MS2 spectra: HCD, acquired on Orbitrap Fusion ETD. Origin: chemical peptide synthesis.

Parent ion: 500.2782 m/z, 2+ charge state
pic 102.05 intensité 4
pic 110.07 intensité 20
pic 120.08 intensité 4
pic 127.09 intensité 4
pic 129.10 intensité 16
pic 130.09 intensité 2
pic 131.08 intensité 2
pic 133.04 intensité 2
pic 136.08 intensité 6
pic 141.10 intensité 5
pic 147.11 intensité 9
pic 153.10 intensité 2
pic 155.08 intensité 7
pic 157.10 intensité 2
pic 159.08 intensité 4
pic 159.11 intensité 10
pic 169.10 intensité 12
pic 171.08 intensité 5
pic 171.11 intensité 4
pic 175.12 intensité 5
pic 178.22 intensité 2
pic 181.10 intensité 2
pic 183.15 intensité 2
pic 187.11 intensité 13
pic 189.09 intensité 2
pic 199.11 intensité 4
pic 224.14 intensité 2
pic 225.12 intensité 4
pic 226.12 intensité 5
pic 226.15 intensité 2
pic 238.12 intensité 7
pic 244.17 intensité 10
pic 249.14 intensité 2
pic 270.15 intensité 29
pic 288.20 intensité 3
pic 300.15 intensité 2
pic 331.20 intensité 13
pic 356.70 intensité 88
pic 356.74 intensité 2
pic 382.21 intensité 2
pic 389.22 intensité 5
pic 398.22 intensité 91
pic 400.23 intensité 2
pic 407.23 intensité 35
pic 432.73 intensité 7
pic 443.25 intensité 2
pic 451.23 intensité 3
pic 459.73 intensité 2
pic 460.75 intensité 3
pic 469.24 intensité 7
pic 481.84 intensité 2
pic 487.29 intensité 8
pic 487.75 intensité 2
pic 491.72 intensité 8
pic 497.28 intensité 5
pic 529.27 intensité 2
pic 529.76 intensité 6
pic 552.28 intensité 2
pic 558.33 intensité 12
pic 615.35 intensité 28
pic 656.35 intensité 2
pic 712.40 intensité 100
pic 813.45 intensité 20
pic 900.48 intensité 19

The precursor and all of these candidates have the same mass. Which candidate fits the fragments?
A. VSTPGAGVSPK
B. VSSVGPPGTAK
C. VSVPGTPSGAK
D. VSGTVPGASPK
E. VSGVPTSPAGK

VSTPGAGVSPK, option A. The b and y ions that match come to 12 for A, 5 for B, 5 for C, 7 for D and 5 for E.

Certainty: firm, 99%
Fragment annotation: 127.09: int PG-CO, 129.10: y1-H2O, 130.09: y1-NH3, 147.11: y1, 155.08: int PG, 157.10: int GV, 159.11: a2, 169.10: b2-H2O, 171.08: int ST-H2O, 171.11: int TP-CO, 181.10: int TP-H2O, 187.11: b2, 189.09: int ST, 199.11: int TP, 226.12: int PGA, 226.15: y2-H2O, 244.17: y2, 270.15: b3-H2O, 331.20: y3, 356.70: y8^2, 382.21: int PGAGV, 398.22: y9-H2O^2, 407.23: y9^2, 469.24: int PGAGVS, 487.29: y5, 552.28: b7-H2O, 558.33: y6, 615.35: y7, 712.40: y8, 813.45: y9, 900.48: y10